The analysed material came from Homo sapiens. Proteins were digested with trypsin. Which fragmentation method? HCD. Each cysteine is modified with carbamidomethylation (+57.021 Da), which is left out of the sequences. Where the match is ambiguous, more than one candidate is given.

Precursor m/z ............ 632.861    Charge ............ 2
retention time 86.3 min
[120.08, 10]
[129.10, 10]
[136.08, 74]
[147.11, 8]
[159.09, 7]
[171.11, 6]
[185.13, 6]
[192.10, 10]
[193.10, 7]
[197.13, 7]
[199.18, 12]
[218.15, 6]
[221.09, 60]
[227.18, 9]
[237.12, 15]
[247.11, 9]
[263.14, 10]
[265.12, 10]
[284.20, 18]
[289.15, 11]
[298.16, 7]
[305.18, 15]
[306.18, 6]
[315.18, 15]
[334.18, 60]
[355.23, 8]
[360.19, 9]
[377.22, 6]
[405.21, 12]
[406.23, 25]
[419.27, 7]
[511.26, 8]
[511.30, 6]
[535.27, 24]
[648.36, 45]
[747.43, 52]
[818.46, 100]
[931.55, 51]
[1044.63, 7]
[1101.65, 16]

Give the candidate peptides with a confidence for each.
YGLLAVLETSAK
Reliability: high

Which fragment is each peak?
y1 = 147.11, y2 = 218.15, y3 = 305.18, y4 = 406.23, y5 = 535.27, y6 = 648.36, y7 = 747.43, y8 = 818.46, y9 = 931.55, y10 = 1044.63, y11 = 1101.65, b2 = 221.09, b3 = 334.18, y1-H2O = 129.10, a2 = 193.10, a3 = 306.18, GL internal = 171.11, LA internal = 185.13, LL-CO internal = 199.18, LL internal = 227.18, GLL internal = 284.20, GLLA internal = 355.23, imm(Y) = 136.08

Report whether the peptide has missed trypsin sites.
Count: 0.